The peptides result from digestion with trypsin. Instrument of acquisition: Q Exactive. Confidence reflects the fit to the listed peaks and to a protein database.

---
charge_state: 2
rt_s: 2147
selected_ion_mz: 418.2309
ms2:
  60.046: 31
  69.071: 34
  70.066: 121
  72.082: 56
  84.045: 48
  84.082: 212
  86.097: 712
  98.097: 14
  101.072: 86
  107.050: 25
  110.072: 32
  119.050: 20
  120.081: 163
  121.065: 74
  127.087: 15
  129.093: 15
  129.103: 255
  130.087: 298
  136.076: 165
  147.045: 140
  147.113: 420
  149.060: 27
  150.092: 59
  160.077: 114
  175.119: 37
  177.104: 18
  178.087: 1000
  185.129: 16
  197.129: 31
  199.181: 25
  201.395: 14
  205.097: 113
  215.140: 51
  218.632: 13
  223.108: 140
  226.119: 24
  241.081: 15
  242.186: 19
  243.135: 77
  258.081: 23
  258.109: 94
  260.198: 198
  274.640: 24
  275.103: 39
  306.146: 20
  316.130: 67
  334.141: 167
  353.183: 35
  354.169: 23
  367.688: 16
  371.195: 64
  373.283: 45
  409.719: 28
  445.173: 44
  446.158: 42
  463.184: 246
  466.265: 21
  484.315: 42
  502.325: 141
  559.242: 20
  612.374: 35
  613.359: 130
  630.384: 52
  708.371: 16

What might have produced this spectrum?
SM[+15.9949]VEILK
Probability: 0.90

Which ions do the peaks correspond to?
a1 (60.05), imm V (72.08), imm E-H2O (84.05), imm K-NH3 (84.08), imm L/I (86.10), y1-H2O (129.10), y1-NH3 (130.09), y1 (147.11), y2-H2O (242.19), y2 (260.20), a3 (306.15), b3-H2O (316.13), b3 (334.14), y3 (373.28), precursor-NH3(2+) (409.72), b4-H2O (445.17), b4 (463.18), y4-H2O (484.32), y4 (502.33)